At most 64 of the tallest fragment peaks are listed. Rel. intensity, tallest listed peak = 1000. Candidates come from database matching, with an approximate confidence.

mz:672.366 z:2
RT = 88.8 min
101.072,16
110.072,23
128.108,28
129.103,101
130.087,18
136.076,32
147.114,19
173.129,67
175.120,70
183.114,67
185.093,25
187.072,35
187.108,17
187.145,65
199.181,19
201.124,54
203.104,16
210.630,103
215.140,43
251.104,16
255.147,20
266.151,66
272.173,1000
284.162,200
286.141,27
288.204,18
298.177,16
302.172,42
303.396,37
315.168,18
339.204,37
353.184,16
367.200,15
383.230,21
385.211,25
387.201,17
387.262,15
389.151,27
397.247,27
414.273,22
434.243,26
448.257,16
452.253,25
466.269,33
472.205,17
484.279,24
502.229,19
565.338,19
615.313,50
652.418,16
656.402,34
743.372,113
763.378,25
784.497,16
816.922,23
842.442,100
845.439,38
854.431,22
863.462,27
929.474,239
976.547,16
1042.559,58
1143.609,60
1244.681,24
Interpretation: VTTLSVQIDDPR
Certainty: 0.99
Mods: none | Formula: C57H98N16O21 | Intensity explained: 69% | Cleavages seen: 10 of 11 | Protein match: Dipeptidase B, isoform A (Dip-B, Q9VFQ9) | Protein positions: 145-156 | Species: Drosophila melanogaster | Measured neutral mass: 1342.717 Da
Peaks accounted for: y1 at 175.120, y2 at 272.173, y3 at 387.201, y4 at 502.229, y5 at 615.313, y6 at 743.372, y7 at 842.442, y8 at 929.474, y9 at 1042.559, y10 at 1143.609, b2 at 201.124, b3 at 302.172, y2-NH3 at 255.147, b2-H2O at 183.114, b3-H2O at 284.162, b4-H2O at 397.247, b5-H2O at 484.279, a2 at 173.129, TT-H2O internal at 185.093, SV internal at 187.108, TL-CO internal at 187.145, TT internal at 203.104, TL internal at 215.140, SVQ internal at 315.168, QIDD internal at 472.205, immonium Q at 101.072

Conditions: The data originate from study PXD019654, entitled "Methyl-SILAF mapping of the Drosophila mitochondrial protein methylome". Sample origin: Drosophila melanogaster. Protease: trypsin. Fragmentation type: HCD.